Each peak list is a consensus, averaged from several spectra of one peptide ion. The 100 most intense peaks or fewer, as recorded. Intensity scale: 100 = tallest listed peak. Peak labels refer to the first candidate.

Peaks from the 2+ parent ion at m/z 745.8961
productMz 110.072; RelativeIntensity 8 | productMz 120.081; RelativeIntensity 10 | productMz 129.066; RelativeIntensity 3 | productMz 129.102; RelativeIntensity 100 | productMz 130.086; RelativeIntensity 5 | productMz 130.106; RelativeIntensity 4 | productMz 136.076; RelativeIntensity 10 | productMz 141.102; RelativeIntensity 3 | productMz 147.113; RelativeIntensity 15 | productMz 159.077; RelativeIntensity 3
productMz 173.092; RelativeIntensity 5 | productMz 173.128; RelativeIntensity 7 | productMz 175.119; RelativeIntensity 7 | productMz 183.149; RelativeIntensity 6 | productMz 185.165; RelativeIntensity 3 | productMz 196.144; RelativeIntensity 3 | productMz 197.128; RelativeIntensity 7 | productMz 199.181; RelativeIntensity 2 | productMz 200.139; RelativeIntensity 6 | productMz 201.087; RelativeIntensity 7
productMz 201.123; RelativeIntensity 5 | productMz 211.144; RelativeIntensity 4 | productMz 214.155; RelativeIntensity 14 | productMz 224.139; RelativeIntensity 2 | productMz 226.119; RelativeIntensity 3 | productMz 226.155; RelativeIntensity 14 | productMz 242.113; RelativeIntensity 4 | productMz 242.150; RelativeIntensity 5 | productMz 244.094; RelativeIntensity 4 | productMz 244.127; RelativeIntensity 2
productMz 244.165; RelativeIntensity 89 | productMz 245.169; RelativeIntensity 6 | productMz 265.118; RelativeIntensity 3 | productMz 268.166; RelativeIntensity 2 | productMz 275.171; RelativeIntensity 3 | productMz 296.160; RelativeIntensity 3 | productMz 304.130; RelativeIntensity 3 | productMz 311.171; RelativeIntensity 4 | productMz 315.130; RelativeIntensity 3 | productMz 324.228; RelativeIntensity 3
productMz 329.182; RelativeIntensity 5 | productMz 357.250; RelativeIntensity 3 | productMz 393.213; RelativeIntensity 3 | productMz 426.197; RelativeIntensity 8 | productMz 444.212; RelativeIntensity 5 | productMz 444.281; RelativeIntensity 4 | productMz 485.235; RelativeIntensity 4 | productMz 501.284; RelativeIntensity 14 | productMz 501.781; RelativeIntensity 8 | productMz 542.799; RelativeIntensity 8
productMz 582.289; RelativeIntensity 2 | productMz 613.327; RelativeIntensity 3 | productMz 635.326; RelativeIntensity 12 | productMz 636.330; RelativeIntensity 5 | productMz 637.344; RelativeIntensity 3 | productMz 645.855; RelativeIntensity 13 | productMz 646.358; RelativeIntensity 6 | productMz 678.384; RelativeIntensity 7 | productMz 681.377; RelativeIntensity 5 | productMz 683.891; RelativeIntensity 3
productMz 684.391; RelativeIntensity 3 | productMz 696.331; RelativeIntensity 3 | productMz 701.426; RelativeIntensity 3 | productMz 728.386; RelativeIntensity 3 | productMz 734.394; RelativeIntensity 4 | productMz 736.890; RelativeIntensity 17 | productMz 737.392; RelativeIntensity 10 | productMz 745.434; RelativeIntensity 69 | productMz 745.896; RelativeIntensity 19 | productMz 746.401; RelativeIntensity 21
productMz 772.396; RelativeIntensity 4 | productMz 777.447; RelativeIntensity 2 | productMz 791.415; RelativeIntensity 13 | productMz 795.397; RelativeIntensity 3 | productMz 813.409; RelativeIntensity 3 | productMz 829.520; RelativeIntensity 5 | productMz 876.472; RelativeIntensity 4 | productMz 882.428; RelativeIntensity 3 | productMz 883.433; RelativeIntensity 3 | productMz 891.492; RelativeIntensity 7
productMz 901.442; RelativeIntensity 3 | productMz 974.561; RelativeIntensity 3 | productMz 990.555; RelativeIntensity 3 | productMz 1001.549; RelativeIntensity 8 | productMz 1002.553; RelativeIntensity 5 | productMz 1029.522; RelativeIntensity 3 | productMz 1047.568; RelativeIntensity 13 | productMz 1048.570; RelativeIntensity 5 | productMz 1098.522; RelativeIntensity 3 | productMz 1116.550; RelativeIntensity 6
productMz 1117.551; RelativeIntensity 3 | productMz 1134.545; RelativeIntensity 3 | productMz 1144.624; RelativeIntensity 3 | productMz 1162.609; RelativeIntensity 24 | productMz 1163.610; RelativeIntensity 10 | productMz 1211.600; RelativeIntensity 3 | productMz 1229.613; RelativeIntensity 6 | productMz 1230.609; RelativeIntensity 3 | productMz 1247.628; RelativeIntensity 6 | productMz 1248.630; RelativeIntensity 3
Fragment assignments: y1 at 147.113, y2 at 244.165, y3 at 357.250, y4 at 444.281, y6 at 678.384, y7 at 777.447, y8 at 891.492, y9 at 990.555, y11 at 1162.609, y12^2 at 645.855, y13^2 at 681.377, b2 at 201.087, b3 at 329.182, b4 at 444.212, b8 at 813.409, b11 at 1134.545, b12 at 1247.628, y1-H2O at 129.102, y1-NH3 at 130.086, y2-H2O at 226.155, y12-NH3^2 at 637.344, b3-H2O at 311.171, b4-H2O at 426.197, b6-H2O at 582.289, b7-H2O at 696.331, b8-H2O at 795.397, b9-H2O at 882.428, b12-H2O at 1229.613, a2 at 173.092, precursor-H2O^2 at 736.890, precursor^2 at 745.896, int(SI-CO) at 173.128, int(IP-CO) at 183.149, int(AK) at 200.139, int(SI) at 201.123, int(IP) at 211.144, int(KN(+0.98)) at 244.127, imm. F at 120.081, y1-H2O isotope at 130.106, y2 isotope at 245.169, y12^2 isotope at 646.358, precursor-H2O^2 isotope at 737.392, precursor^2 isotope at 746.401, b9-H2O isotope at 883.433, y11 isotope at 1163.610, b12-H2O isotope at 1230.609, b12 isotope at 1248.630
Best hit: EAKN(+0.98)GVNVSFSIPK (confidence 99%)
Mods: deamidation on N4
Elemental formula: C66H107N17O22
Calculated monoisotopic mass: 1489.7777 Da
Protein's organism: Escherichia coli

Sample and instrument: The sample comes from Escherichia coli. MS2 fragmentation method: HCD.